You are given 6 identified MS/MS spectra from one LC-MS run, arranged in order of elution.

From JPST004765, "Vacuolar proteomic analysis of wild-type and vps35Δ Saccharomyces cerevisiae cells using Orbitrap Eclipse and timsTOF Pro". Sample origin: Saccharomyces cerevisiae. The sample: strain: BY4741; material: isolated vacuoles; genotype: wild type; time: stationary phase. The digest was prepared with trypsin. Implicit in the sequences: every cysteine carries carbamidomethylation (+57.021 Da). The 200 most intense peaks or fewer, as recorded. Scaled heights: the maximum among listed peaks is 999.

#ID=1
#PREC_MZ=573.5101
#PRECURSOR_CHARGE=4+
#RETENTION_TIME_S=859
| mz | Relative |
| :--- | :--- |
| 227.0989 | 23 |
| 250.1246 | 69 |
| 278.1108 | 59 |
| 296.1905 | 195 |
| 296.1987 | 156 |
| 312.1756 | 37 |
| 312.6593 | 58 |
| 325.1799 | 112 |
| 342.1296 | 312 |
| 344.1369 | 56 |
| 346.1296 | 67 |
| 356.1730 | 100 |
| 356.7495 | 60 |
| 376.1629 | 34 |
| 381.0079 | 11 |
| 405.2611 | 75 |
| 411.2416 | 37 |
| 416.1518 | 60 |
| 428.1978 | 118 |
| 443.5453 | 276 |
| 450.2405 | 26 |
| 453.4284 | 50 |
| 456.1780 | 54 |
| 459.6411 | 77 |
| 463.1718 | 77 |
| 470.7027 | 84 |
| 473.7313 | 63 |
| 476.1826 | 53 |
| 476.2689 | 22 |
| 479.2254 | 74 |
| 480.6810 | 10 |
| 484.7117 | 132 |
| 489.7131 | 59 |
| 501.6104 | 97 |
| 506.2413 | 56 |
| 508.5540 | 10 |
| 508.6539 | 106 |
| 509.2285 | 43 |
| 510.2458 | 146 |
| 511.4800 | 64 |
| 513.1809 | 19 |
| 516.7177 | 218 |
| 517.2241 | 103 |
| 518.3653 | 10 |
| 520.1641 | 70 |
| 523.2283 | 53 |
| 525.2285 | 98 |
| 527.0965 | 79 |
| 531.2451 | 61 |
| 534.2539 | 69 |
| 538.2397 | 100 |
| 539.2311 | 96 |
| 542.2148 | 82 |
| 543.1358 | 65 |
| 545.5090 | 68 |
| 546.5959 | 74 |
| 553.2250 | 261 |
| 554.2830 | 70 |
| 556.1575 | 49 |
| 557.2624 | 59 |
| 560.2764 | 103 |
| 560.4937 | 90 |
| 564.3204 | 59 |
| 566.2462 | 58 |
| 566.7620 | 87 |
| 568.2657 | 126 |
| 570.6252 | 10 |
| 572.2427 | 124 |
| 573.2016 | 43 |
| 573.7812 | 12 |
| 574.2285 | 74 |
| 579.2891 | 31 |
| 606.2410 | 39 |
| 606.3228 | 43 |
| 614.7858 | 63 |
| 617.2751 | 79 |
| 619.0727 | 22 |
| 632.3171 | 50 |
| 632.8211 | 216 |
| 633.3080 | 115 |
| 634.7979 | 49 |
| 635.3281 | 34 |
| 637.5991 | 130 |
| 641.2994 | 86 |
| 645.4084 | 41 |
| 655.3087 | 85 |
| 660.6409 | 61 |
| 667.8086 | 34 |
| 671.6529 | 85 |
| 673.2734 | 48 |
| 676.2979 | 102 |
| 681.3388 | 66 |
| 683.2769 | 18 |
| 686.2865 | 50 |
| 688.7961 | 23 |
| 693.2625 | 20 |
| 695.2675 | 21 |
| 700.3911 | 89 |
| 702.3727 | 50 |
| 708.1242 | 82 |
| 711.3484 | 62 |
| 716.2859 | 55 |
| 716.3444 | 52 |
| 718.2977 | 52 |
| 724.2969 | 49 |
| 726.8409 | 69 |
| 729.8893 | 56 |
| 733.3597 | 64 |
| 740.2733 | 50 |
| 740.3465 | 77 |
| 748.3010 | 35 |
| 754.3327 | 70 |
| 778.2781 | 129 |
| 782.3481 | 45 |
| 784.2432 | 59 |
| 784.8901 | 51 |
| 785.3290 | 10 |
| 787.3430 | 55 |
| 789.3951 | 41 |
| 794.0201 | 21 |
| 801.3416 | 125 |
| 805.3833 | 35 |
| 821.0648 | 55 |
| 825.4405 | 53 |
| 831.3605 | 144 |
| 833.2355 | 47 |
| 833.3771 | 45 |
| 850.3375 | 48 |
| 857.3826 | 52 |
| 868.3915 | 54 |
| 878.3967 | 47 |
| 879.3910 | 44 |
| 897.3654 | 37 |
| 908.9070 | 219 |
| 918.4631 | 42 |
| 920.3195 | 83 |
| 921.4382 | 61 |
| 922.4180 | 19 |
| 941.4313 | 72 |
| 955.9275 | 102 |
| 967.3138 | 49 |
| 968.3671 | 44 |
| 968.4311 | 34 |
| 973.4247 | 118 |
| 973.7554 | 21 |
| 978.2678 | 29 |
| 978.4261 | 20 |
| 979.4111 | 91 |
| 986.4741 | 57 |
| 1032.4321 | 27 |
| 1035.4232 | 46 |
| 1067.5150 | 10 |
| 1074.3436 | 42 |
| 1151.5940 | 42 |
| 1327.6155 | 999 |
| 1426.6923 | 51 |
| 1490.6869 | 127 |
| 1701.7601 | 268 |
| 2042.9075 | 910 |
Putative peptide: TFPEDPNYPVVHDYTM[+15.9949]GHR
Conf.: confident
Matched peaks:
1327.6155: y11
2042.9075: y17
342.1296: internal PED
1701.7601: y14
553.2250: internal PEDPN
908.9070: y15++
516.7177: y8++
1490.6869: y12
801.3416: b7
973.4247: y16++
517.2241: y8++ M+1
655.3087: y11-H2O++
617.2751: y5
941.4313: y16-CH4SO++
534.2539: y9-CH4SO++
511.4800: y17++++
711.3484: internal PVVHDY
416.1518: internal HDY
566.2462: y9++
716.2859: internal PEDPNY
716.3444: y6-CH4SO
312.1756: y2
968.4311: y8-CH4SO
1032.4321: y8

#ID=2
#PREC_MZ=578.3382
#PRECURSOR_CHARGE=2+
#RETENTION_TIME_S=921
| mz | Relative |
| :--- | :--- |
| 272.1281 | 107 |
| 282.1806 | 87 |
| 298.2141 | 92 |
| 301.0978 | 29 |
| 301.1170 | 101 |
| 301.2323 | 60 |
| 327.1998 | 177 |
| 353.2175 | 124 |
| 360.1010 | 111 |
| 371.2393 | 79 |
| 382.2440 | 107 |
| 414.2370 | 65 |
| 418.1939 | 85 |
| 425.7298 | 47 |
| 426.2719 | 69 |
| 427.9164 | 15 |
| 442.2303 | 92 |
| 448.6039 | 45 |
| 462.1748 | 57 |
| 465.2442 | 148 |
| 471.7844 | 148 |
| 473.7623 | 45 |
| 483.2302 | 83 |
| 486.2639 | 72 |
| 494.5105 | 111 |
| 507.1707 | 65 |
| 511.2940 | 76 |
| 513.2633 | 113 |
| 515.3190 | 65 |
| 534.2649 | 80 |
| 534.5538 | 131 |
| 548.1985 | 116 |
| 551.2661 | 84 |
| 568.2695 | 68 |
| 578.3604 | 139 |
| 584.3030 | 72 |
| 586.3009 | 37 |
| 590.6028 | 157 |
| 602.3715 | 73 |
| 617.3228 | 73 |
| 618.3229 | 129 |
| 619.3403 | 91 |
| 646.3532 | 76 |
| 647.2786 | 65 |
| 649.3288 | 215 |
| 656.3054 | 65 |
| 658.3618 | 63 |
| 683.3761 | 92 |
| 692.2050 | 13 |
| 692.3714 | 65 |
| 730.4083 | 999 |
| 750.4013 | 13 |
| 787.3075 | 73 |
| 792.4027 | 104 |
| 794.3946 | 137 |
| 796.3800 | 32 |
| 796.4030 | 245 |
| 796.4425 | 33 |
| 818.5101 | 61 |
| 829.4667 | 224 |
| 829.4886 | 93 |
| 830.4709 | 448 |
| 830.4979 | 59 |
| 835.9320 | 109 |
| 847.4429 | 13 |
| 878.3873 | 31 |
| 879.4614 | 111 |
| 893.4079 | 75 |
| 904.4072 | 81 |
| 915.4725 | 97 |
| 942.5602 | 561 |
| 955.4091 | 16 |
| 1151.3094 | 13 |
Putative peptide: NVIVLDNAAVK
Conf.: fairly confident
Matched peaks:
730.4083: y7
942.5602: y9
327.1998: b3
471.7844: y9++
829.4886: y8
442.2303: internal VLDN
617.3228: y6
426.2719: b4
830.4979: y8 M+1
750.4013: b7-H2O

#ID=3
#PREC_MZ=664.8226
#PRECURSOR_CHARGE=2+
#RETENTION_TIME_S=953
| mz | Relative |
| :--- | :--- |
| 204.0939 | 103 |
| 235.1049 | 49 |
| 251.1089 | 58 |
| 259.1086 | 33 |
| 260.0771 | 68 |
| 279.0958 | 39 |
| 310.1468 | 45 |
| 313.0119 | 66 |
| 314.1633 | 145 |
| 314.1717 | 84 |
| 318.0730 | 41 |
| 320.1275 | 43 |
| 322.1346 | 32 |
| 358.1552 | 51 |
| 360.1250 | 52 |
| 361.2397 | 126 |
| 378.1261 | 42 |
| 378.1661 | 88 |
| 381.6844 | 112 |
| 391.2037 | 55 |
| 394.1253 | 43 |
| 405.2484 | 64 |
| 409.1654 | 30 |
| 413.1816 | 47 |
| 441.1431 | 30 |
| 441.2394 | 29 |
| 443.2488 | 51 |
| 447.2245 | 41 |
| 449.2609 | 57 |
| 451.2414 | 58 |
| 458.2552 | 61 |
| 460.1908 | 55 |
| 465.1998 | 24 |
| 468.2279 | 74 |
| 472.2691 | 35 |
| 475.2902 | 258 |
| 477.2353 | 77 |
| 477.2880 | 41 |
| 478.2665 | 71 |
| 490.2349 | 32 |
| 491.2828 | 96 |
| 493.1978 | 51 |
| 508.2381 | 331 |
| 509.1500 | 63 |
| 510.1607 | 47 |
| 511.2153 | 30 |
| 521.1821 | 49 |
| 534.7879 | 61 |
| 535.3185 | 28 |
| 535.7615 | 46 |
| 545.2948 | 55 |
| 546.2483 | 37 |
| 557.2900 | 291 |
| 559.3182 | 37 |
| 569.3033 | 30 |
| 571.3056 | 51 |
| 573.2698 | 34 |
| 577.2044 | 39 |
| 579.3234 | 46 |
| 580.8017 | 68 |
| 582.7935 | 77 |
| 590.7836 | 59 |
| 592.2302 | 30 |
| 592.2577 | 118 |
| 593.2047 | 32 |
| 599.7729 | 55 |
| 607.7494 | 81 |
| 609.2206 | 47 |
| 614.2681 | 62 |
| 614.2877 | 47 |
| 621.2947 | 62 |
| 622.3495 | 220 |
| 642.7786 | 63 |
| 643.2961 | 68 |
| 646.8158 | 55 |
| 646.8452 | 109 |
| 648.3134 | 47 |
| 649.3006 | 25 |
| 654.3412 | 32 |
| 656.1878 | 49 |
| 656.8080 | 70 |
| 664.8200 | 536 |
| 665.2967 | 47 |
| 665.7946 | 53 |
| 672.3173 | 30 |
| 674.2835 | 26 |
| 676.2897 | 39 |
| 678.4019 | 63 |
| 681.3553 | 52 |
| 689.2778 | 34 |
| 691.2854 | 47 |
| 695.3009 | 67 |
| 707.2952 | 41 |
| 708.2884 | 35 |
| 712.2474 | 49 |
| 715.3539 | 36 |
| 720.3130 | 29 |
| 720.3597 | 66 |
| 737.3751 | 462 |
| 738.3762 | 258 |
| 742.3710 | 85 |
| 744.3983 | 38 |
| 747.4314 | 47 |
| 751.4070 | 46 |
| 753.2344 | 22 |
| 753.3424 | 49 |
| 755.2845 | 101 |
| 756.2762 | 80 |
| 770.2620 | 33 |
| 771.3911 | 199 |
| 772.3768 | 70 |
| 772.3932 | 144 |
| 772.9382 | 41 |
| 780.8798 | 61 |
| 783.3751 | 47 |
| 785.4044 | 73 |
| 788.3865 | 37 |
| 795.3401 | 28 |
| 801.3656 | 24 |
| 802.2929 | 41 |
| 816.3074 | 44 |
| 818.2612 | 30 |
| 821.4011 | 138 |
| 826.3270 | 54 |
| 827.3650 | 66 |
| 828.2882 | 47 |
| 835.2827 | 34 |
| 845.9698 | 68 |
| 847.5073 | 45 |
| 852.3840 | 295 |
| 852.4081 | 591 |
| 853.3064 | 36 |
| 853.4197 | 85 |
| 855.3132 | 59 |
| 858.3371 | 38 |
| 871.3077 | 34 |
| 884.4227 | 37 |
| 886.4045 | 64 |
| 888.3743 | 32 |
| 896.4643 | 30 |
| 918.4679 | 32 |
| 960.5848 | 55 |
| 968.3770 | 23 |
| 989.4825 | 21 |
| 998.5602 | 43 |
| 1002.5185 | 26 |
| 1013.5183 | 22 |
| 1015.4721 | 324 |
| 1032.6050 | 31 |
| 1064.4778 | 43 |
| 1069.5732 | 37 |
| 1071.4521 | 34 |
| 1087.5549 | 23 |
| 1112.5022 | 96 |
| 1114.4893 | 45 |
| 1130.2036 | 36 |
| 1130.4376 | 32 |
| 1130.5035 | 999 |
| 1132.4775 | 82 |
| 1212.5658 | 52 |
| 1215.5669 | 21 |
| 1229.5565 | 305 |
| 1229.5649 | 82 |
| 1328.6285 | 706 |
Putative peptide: VVDYDDFNTLK
Conf.: confident
Matched peaks:
1130.5035: y9
1328.6285: prec
852.4081: y7
664.8200: prec++
737.3751: y6
508.2381: y8++
1015.4721: y8
738.3762: y6 M+1
475.2902: y4
622.3495: y5
361.2397: y3
592.2577: b5
1112.5022: y9-H2O
378.1661: internal VDY
314.1717: b3
1229.5649: y10
477.2353: b4
720.3597: y6-NH3
509.1500: internal DYDD
458.2552: y4-NH3
1212.5658: y10-NH3
394.1253: internal DYD
378.1261: internal DDF
707.2952: b6
689.2778: b6-H2O

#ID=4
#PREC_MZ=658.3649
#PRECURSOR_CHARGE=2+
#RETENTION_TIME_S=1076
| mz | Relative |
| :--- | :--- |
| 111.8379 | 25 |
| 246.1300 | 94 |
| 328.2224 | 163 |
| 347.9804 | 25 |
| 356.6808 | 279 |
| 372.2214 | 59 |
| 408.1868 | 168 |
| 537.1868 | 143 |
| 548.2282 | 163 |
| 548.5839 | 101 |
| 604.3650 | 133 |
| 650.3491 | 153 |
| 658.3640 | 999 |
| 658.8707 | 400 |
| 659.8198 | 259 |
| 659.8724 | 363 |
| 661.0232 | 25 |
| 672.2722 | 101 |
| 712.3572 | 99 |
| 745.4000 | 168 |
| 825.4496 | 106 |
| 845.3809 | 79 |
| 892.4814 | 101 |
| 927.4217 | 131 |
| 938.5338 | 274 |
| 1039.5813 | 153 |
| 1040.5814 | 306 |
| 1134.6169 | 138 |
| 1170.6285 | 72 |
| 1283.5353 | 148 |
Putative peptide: YLTLLHEIDAK
Conf.: fairly confident
Matched peaks:
658.3640: prec++
658.8707: prec++ M+1
356.6808: y6++
938.5338: y8
328.2224: internal LTL
1039.5813: y9
604.3650: b5
825.4496: y7
712.3572: y6

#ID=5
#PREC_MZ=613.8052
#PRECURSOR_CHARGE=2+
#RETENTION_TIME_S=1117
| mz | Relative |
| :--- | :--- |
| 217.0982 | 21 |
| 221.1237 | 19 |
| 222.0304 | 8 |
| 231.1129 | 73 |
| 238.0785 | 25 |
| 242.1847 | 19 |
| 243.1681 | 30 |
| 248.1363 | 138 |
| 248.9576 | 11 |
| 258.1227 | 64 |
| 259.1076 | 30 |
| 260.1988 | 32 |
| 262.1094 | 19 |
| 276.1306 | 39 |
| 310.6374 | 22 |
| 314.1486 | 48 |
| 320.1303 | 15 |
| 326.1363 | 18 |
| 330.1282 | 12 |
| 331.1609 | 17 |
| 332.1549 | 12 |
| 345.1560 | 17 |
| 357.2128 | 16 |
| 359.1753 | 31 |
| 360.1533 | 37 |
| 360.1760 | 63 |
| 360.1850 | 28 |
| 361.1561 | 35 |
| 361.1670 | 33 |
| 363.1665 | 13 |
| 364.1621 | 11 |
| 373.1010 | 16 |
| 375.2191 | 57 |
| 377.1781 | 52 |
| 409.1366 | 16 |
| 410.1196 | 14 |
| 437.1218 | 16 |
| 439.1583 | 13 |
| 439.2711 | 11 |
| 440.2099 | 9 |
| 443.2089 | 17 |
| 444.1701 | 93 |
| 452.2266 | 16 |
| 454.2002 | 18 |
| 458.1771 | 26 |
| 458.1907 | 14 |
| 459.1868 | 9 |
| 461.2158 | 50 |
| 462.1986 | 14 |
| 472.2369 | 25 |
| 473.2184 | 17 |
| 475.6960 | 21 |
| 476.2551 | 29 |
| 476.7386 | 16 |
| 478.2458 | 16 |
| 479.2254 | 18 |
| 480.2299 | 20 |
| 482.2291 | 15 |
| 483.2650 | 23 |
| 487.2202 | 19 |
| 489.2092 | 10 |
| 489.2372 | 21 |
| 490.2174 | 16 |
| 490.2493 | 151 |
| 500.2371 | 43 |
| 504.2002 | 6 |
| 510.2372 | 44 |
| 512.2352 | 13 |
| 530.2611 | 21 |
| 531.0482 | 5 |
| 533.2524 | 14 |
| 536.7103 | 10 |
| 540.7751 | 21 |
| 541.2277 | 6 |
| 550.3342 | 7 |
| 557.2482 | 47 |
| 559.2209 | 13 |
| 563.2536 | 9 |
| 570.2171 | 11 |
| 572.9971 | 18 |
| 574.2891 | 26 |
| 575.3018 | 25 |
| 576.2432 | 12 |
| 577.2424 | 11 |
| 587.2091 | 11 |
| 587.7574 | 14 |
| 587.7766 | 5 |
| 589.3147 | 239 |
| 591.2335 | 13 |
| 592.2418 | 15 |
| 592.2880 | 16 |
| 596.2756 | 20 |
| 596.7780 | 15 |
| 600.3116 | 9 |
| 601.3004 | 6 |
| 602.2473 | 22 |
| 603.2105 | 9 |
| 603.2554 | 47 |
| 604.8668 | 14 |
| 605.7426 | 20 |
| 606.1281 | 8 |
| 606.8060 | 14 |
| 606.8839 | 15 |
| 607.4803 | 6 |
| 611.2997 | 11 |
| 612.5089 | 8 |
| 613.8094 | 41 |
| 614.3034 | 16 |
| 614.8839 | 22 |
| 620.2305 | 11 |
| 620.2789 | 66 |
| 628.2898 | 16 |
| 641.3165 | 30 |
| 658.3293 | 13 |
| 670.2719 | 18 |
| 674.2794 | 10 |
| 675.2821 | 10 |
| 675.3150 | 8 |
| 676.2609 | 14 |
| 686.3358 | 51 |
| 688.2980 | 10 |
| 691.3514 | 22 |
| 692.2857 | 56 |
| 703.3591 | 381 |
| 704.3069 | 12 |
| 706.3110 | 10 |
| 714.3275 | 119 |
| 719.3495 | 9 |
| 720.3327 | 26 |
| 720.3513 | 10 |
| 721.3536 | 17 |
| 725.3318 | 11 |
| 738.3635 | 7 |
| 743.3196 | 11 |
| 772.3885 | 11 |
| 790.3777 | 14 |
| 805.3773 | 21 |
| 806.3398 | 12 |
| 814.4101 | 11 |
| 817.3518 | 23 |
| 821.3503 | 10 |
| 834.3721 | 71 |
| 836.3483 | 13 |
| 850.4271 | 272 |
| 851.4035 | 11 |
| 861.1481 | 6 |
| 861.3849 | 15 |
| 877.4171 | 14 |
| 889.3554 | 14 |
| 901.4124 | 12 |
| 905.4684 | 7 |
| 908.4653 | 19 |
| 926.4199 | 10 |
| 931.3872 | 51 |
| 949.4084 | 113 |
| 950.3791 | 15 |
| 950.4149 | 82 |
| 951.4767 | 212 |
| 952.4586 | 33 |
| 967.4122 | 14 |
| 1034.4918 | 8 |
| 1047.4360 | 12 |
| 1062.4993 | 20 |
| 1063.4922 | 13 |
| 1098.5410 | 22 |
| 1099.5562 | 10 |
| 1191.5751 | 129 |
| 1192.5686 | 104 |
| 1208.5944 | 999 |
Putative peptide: QFTFNVDDIK
Conf.: confident
Matched peaks:
703.3591: y6
850.4271: y7
589.3147: y5
951.4767: y8
490.2493: y4
248.1363: a2
949.4084: b8-H2O
444.1701: internal NVDD
950.4149: b8-H2O M+1
834.3721: b7-H2O
620.2789: b5-H2O
258.1227: b2-H2O
375.2191: y3
377.1781: b3
686.3358: y6-NH3
276.1306: b2
360.1533: b3-NH3
260.1988: y2
359.1753: b3-H2O
259.1076: b2-NH3
243.1681: y2-NH3
720.3327: b6-NH3
472.2369: y4-H2O
1098.5410: y9
540.7751: y9-H2O++
1062.4993: b9-H2O
242.1847: y2-H2O
345.1560: internal TFN-H2O
443.2089: internal VDDI
473.2184: y4-NH3
357.2128: y3-H2O
950.3791: b8-NH3
967.4122: b8
363.1665: internal TFN
330.1282: internal VDD
719.3495: b6-H2O

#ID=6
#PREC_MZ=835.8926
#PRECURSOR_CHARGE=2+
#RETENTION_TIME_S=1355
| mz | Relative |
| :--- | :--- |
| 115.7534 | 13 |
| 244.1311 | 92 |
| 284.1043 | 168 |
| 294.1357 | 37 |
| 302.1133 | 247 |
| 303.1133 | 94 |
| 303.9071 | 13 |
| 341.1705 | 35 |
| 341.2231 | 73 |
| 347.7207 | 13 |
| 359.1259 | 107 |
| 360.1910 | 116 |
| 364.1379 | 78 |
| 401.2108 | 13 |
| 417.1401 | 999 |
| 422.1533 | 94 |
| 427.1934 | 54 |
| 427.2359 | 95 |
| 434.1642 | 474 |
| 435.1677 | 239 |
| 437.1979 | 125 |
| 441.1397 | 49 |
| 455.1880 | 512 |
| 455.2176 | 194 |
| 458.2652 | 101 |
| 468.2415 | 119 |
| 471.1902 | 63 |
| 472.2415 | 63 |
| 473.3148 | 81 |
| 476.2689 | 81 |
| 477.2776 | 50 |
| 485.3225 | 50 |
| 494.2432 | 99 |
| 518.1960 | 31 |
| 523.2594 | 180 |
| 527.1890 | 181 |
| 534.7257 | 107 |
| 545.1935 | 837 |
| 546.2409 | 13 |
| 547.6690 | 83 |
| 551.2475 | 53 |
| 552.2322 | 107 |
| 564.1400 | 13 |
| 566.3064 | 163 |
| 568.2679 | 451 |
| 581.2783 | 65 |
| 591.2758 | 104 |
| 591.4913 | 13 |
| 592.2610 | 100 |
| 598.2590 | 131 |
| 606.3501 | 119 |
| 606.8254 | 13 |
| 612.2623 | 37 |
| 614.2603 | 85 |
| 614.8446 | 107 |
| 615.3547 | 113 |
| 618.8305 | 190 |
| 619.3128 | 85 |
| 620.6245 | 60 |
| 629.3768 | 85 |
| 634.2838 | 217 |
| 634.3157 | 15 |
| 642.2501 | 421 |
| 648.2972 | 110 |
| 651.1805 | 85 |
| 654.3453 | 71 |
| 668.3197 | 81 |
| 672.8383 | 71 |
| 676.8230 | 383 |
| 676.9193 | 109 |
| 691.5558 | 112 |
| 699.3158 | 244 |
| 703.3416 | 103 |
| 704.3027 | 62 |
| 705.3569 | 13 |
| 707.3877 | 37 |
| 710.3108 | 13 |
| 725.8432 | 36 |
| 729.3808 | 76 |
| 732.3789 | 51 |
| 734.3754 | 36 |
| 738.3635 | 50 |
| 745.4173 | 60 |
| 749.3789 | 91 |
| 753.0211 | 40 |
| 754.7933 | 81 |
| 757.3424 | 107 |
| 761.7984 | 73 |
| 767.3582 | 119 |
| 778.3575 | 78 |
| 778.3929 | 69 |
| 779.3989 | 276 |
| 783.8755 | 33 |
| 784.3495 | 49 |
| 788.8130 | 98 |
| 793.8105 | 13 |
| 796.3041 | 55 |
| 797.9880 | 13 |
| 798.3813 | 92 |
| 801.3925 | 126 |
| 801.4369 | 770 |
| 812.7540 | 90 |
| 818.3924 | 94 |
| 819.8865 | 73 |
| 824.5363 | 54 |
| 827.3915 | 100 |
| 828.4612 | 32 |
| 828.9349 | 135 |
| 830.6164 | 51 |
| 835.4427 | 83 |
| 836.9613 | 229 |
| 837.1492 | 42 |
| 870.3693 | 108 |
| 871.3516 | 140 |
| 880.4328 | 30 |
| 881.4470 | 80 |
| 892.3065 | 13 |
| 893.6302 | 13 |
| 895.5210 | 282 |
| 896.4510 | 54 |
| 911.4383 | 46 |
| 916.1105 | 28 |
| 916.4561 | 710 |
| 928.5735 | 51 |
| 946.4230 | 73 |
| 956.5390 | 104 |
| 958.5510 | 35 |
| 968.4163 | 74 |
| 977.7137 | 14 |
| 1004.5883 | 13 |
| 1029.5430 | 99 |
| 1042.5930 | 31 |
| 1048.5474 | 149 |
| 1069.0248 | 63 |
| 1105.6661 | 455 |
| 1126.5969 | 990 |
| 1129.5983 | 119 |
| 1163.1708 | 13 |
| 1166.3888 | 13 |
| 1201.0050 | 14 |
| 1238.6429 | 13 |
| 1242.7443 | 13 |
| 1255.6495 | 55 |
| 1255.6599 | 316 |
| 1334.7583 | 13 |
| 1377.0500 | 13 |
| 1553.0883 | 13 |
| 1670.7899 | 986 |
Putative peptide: DWDQPIDPLDDLTK
Conf.: fairly confident
Matched peaks:
417.1401: b3
1126.5969: y10
1670.7899: prec
545.1935: b4
801.4369: y7
916.4561: y8
642.2501: b5
676.8230: y12-NH3++
302.1133: b2
618.8305: y11-H2O++
527.1890: b4-H2O
284.1043: b2-H2O
870.3693: b7
458.2652: y4-H2O
827.3915: prec-NH3++
1029.5430: y9
303.1133: b2 M+1
614.2603: a5
619.3128: y11-NH3++
476.2689: y4
778.3929: y13++